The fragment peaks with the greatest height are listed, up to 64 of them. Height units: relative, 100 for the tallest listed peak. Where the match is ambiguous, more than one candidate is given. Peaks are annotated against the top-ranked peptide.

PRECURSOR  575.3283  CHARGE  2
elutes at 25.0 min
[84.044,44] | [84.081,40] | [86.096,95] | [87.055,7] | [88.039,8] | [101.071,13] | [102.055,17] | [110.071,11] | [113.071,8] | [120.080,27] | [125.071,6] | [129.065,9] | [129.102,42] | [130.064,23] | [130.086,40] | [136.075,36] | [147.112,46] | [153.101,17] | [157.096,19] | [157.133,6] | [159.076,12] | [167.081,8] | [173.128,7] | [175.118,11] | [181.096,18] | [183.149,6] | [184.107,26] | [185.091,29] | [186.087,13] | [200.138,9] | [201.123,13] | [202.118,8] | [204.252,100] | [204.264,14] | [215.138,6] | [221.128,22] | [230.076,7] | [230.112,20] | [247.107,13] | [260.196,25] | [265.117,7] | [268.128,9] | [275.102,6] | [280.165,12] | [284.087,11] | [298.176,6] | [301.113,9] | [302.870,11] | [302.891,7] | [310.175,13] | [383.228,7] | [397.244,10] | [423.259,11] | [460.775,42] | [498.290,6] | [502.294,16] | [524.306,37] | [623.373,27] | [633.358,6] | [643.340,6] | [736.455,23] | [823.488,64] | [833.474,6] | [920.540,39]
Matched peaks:
- 147.112: y1
- 260.196: y2
- 423.259: y3
- 524.306: y4
- 623.373: y5
- 736.455: y6
- 823.488: y7
- 920.540: y8
- 460.775: y8(2+)
- 129.065: b2
- 230.112: b3
- 129.102: y1-18
- 130.086: y1-17
- 502.294: y9-18(2+)
- 101.071: a2
- 202.118: a3
- 157.096: int(PS-28)
- 159.076: int(GT)
- 167.081: int(PS-18)
- 173.128: int(SL-28)
- 185.091: int(PS)
- 201.123: int(SL)
- 247.107: int(TY-18)
- 265.117: int(TY)
- 280.165: int(PSL-18)
- 298.176: int(PSL)
- 397.244: int(PSLV)
- 498.290: int(PSLVT)
- 84.081: imm K-17
- 86.096: imm L/I
- 136.075: imm Y
Leading candidate: AGTPSLVTYLK
Reliability: secure, 99%
PTMs: none
Formula: C53H88N12O16
Calculated mass: 1148.6441 Da
Precursor mass error: -1.8 ppm
Explained intensity: 61%
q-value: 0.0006
Order not fixed by the main ion series: A1-G2

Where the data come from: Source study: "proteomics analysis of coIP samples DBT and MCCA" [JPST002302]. Species sampled: Mus musculus. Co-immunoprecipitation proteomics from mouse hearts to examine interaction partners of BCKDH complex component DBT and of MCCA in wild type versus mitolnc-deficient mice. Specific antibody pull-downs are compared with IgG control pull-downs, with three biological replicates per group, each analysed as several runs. Sample conditions: genotype: wild type; treatment: anti-DBT antibody pull-down. Digestion: trypsin. Acquired on Q Exactive with HCD.